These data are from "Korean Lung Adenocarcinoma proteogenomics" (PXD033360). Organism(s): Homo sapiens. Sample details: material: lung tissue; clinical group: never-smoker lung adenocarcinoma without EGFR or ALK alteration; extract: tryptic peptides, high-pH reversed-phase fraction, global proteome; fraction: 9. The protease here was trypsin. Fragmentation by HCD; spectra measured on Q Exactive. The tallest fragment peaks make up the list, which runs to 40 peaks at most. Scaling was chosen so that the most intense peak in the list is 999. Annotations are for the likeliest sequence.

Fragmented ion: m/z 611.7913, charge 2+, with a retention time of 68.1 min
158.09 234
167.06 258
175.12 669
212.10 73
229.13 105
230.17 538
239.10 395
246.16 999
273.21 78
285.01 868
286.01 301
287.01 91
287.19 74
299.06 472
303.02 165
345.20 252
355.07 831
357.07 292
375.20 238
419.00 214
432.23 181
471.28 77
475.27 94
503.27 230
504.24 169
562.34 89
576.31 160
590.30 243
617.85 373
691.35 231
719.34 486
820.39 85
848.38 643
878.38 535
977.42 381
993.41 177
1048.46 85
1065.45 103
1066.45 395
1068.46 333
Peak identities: 175.12 [y1] | 246.16 [y2] | 375.20 [y3] | 504.24 [y4] | 878.38 [y8] | 345.20 [b1] | 432.23 [b2] | 503.27 [b3] | 590.30 [b4] | 719.34 [b5] | 848.38 [b6] | 977.42 [b7] | 1048.46 [b8] | 158.09 [y1-NH3] | 229.13 [y2-NH3] | 475.27 [a3] | 691.35 [a5] | 820.39 [a6] | 230.17 [tag ion]
Candidate: [+229.1629]-DSASEEEAR (secure, 99%)
PTMs: a TMT 6/10/11-plex tag on the N-terminus; Formula: C45[13C]4H80N13[15N]O22; Calculated mass: 1221.5676 Da; Precursor mass error: +0.4 ppm; Intensity explained: 52%; Backbone bonds with an ion: 8 of 8; Taxon: Homo sapiens